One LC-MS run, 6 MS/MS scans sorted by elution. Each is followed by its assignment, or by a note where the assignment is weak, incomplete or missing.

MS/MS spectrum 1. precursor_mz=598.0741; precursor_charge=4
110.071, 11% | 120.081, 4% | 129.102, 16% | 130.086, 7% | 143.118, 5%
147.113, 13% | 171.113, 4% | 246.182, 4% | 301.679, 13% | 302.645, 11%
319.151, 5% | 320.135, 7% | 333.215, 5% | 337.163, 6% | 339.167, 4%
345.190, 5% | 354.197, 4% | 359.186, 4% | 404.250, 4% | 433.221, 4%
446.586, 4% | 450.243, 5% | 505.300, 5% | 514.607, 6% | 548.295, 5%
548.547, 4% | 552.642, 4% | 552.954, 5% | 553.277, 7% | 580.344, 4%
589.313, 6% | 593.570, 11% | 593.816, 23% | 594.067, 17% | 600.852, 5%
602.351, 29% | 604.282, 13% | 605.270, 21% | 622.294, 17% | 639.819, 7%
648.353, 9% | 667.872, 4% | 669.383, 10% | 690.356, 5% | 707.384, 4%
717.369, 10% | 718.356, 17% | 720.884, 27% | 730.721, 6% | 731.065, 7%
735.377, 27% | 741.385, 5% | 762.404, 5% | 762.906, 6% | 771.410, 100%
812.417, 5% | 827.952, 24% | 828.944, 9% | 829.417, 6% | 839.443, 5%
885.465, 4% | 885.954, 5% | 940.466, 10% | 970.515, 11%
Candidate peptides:
* QAHIGDIITCHIRESIPTASVK	firm, 99%
Mods: none
Error: +3.7 ppm
Source protein: Large ribosomal subunit protein uL14 (rplN, B2UMS9)
Precursor neutral mass: 2388.267 Da
What each peak is: 110.07 = immonium H, 129.10 = y1-18, 130.09 = y1-17, 143.12 = internal-IG-28, 147.11 = y1, 171.11 = internal-IG, 246.18 = y2, 301.68 = y6^2, 302.65 = b6-18^2, 319.15 = b3-18, 320.14 = b3-17, 333.22 = y3, 337.16 = b3, 359.19 = b7-18^2, 404.25 = y4, 433.22 = b4-17, 446.59 = y12^3, 450.24 = b4, 505.30 = y5, 514.61 = y14^3, 548.30 = y20^4, 548.55 = y20^4 M+1, 593.57 = precursor-18^4, 593.82 = precursor-17^4, 594.07 = precursor-17^4 M+1, 600.85 = y11^2, 602.35 = y6, 604.28 = b6-18, 605.27 = b6-17, 622.29 = b6, 669.38 = y12^2, 707.38 = a7, 717.37 = b7-18, 718.36 = b7-17, 720.88 = y13^2, 730.72 = y20^3, 735.38 = b7, 762.40 = y14-18^2, 762.91 = y14-18^2 M+1, 771.41 = y14^2, 827.95 = y15^2, 829.42 = b15-17^2, 885.47 = b16-18^2, 885.95 = b16-17^2, 970.52 = y18^2

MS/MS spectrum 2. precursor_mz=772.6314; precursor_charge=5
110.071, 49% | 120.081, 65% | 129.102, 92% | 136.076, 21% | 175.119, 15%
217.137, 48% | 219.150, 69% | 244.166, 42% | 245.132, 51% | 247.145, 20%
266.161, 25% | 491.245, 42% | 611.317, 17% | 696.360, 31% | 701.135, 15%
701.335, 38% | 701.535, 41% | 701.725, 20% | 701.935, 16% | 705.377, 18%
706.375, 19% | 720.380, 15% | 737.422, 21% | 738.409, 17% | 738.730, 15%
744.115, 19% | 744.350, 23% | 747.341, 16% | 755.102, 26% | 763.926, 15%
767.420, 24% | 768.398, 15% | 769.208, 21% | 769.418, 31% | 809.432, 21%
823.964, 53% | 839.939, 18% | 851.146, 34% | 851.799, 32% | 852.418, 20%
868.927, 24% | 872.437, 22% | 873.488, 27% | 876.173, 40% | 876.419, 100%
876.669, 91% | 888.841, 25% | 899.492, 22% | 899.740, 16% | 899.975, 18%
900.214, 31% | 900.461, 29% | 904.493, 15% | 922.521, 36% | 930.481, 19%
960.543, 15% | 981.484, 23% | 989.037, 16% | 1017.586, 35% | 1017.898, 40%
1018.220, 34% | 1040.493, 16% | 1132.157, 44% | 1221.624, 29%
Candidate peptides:
* HKAMDLIGDLTLCGKPILGHVIAIKPGHGPNTELTAK	good, 90%
Mods: none
Error: +5.0 ppm
Source protein: Multifunctional fusion protein (lpxC, B2UNL5)
Precursor neutral mass: 3858.121 Da
What each peak is: 110.07 = immonium H, 129.10 = y1-18, 266.16 = b2, 491.25 = b9^2, 611.32 = y12^2, 696.36 = b6, 705.38 = b20^3, 738.41 = b21^3, 755.10 = y22^3, 767.42 = y15^2, 809.43 = b7, 823.96 = y16^2, 851.15 = y25^3, 873.49 = y17^2, 888.84 = y26^3, 922.52 = y27^3, 930.48 = y9, 981.48 = b9, 989.04 = b19^2, 1132.16 = y22^2, 1221.62 = y12

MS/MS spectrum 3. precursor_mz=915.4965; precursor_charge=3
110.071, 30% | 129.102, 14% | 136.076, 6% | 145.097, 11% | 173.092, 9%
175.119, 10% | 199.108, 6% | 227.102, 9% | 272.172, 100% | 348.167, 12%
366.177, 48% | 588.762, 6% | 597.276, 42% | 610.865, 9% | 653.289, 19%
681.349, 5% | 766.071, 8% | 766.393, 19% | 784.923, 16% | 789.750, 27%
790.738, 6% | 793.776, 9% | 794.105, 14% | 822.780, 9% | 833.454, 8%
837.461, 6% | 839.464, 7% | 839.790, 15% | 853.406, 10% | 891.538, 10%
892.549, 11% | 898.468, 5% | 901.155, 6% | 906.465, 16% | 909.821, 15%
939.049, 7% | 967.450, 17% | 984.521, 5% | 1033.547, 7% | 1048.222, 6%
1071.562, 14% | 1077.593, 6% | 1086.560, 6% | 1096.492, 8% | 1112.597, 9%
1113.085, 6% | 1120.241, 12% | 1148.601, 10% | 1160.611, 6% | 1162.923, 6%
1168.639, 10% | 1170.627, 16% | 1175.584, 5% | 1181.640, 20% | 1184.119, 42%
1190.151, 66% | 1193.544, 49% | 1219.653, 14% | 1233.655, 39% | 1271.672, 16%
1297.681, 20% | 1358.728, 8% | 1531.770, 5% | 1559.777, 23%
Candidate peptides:
* DIHPQYNPVVFVDITTGRRFITR	tentative, 60%
Precursor neutral mass: 2743.468 Da
What each peak is: 110.07 = immonium H, 136.08 = immonium Y, 175.12 = y1, 348.17 = b3-18, 366.18 = b3, 610.87 = y10^2, 909.82 = precursor-17^3, 939.05 = y16^2, 1077.59 = y18^2, 1181.64 = y20-17^2, 1190.15 = y20^2
Probable co-eluting peptide: FDPTVTVSFHLTVDPR, 2+, precursor 915.97. Ions: 272.17 = y2, 837.46 = y7, 984.52 = y8, 1071.56 = y9, 1170.63 = y10, 1271.67 = y11, 1559.78 = b14

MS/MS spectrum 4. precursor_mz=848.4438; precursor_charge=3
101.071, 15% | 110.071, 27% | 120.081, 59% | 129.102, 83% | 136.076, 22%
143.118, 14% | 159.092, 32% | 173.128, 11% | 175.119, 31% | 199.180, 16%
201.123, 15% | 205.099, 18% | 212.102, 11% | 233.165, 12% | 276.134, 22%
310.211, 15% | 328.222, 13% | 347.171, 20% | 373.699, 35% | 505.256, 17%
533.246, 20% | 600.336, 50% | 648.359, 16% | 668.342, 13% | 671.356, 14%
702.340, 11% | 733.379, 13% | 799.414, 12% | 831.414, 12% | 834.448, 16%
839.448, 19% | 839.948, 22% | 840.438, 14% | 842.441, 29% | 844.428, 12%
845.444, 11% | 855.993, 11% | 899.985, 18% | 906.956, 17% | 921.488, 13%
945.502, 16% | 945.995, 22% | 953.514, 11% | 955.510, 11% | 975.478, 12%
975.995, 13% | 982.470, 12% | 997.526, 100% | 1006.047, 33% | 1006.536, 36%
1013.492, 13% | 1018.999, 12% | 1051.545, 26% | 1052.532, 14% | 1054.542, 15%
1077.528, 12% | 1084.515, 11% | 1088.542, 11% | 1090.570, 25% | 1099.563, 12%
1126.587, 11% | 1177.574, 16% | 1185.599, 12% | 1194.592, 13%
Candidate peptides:
* FGAAWPDAARVLGLTAAEAREQSR	good, 90%
Mods: none
Error: +2.2 ppm
Source protein: Sel1 domain protein repeat-containing protein (Amuc_1976, B2UNS3)
Precursor neutral mass: 2542.310 Da
What each peak is: 101.07 = immonium Q, 120.08 = immonium F, 159.09 = immonium W, 175.12 = y1, 205.10 = b2, 276.13 = b3, 347.17 = b4, 373.70 = y6^2, 505.26 = a5, 533.25 = b5, 799.41 = b16^2, 842.44 = precursor-18^3, 899.99 = y17^2, 997.53 = y19-17^2, 1006.05 = y19^2, 1090.57 = y20-17^2

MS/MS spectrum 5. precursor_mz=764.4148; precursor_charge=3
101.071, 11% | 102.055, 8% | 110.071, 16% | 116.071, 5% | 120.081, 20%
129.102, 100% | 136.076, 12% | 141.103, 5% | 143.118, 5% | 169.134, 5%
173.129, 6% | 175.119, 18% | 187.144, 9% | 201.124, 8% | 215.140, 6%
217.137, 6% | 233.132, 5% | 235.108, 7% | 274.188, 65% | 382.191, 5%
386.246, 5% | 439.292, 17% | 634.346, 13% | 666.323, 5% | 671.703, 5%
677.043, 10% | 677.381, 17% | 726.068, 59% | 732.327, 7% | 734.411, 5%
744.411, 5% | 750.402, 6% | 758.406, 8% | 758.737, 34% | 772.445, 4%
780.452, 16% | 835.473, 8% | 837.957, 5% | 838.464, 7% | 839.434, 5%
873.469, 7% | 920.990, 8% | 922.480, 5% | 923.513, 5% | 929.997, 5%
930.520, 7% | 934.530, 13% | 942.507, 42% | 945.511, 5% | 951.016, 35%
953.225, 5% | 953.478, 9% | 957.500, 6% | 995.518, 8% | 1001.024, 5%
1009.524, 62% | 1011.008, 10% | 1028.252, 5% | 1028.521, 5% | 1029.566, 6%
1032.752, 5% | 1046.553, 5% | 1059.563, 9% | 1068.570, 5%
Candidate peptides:
* DFKPEDVQRYLERIVEVR	good, 90%
Mods: none
Error: +6.8 ppm
Source protein: Nitroreductase (Amuc_1440, B2UKY9)
Precursor neutral mass: 2290.223 Da
What each peak is: 101.07 = immonium Q, 102.06 = immonium E, 120.08 = immonium F, 136.08 = immonium Y, 175.12 = y1, 235.11 = a2, 274.19 = y2, 386.25 = y6^2, 634.35 = y15^3, 677.04 = y16^3, 677.38 = y16^3 M+1, 726.07 = y17^3, 732.33 = b6, 758.41 = precursor-18^3, 758.74 = precursor-17^3, 780.45 = y12^2, 942.51 = y15-17^2, 951.02 = y15^2, 1009.52 = b16^2

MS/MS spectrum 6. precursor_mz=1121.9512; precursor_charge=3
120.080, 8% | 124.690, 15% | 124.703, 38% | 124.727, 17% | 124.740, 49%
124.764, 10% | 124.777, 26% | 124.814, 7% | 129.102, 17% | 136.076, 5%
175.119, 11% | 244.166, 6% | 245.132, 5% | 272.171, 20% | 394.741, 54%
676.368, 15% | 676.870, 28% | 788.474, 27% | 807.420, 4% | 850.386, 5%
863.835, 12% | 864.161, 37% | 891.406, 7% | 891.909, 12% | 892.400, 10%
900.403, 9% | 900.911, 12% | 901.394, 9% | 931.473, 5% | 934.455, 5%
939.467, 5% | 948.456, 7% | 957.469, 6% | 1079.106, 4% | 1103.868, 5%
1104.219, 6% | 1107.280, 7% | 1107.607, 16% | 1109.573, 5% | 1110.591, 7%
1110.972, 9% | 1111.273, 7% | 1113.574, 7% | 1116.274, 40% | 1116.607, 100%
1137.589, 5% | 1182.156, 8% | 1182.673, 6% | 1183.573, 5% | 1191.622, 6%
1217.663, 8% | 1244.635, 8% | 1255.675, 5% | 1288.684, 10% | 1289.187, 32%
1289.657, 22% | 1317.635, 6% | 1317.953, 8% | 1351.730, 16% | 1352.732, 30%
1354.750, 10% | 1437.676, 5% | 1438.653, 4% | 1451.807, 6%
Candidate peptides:
* MLVNTTDRAPALGYAILKNLAYADGLRVSTR	tentative, 60%
Precursor neutral mass: 3362.832 Da
What each peak is: 136.08 = immonium Y, 175.12 = y1, 245.13 = b2, 394.74 = y7^2, 788.47 = y7, 931.47 = b8, 1116.27 = precursor-17^3, 1116.61 = precursor-17^3 M+1, 1137.59 = y10, 1191.62 = y11-17, 1288.68 = b24^2, 1352.73 = y25^2

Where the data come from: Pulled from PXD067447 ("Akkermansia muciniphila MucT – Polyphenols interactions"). Sample species: Akkermansia muciniphila ATCC BAA-835. The study examines how the gut bacterium Akkermansia muciniphila MucT adapts at the proteome level to dietary proanthocyanidins, with attention to iron acquisition and xenosiderophore uptake. Cultures were grown in basal medium with cranberry PACs, grape skin PACs, urolithin A or a vehicle control, in triplicate, and harvested after 12 and 21 hours. Conditions of this sample: strain: MucT (ATCC BAA-835); material: cells; medium: basal medium; treatment: vehicle control; time: 21 h. The protease used was trypsin. Recorded with HCD fragmentation (instrument: Orbitrap Exploris 480).